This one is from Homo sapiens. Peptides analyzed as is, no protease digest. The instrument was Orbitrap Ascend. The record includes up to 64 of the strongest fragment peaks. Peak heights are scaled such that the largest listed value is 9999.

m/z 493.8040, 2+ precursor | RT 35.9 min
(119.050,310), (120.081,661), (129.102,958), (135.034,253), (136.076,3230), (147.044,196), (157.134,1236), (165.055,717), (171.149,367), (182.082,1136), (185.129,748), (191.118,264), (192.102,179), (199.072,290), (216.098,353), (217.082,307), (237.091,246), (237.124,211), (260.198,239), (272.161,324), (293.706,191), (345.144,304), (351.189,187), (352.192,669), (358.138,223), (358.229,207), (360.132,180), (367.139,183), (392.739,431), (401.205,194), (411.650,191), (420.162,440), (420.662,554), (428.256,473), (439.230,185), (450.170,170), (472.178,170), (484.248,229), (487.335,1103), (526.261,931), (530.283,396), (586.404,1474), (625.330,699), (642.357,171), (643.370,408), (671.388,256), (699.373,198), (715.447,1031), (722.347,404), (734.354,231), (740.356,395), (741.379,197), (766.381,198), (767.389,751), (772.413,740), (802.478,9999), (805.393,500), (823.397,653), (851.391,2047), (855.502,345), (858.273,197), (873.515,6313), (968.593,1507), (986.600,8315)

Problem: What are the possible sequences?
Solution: IASEVARKL, 0.99

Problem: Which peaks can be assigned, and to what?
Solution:
802.478: y7
986.600: parent
873.515: y8
586.404: y5
157.134: a2
487.335: y4
715.447: y6
185.129: b2
428.256: b8²⁺
392.739: y7-H2O²⁺
855.502: b8
272.161: b3
217.082: int. SE
199.072: int. SE-H2O
260.198: y2
358.229: y6²⁺
401.205: b4
293.706: y5²⁺